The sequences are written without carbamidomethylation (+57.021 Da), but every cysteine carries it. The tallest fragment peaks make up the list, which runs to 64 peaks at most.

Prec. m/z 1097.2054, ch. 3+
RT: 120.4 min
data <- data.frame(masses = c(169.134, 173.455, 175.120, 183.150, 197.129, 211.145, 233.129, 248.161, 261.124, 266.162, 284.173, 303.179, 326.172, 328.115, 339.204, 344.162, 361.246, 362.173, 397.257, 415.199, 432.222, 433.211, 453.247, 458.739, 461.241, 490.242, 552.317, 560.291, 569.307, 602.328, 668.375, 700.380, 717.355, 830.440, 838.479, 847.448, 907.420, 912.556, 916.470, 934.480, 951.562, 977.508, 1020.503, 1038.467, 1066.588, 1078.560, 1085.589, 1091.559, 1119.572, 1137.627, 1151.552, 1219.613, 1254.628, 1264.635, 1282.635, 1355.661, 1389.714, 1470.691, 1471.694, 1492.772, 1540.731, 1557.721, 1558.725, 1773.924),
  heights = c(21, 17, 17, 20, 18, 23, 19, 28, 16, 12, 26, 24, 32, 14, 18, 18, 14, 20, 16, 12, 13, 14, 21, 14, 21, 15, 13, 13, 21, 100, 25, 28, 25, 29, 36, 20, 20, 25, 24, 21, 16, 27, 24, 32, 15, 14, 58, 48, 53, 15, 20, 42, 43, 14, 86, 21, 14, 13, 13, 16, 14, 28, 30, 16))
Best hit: IPYTAFAGNESTPVDKKDTYNFLDGLEQR
Match confidence: 0.90
Chemical formula: C147H221N37O49
Monoisotopic mass: 3288.5939 Da
Share of listed intensity explained: 29%
Protein match: Autotransporter-associated N-terminal domain-containing protein (EII28_10765, A0A3P1VKZ7)
Protein positions: 1770-1798
Observed mass: 3288.594 Da
Order taken from the database: I1-P2, Y3-S11, T12-K17, T19-Y20, G25-L26
Peak assignments: 602.328 y5 | 1091.559 y9 | 830.440 y7 | 977.508 y8 | 717.355 y6 | 303.179 y2 | 211.145 b2 | 1355.661 y11 | 362.173 int(PYT) | 1151.552 b11 | 183.150 a2 | 344.162 int(PYT-18) | 175.120 y1 | 433.211 int(PYTA) | 1471.694 y12 isotope | 432.222 y3 | 1470.691 y12 | 415.199 y3-17
Probably co-isolated: RDIPMYMIVYPLQNVITK/2 at m/z 1097.59, with 248.161 y2 | 361.246 y3 | 907.420 b7 | 912.556 y8 | 1020.503 b8 | 1119.572 b9 | 1282.635 b10 | 1492.772 b12

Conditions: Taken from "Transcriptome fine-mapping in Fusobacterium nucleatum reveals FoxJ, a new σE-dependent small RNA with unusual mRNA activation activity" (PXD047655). This one is from Fusobacterium nucleatum subsp. nucleatum ATCC 23726. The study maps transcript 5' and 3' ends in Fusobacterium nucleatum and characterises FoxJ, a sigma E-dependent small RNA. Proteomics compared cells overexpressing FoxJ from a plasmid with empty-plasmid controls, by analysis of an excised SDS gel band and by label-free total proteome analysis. The proteins were cleaved with trypsin. Instrument used: Orbitrap Fusion. Fragmentation used: HCD.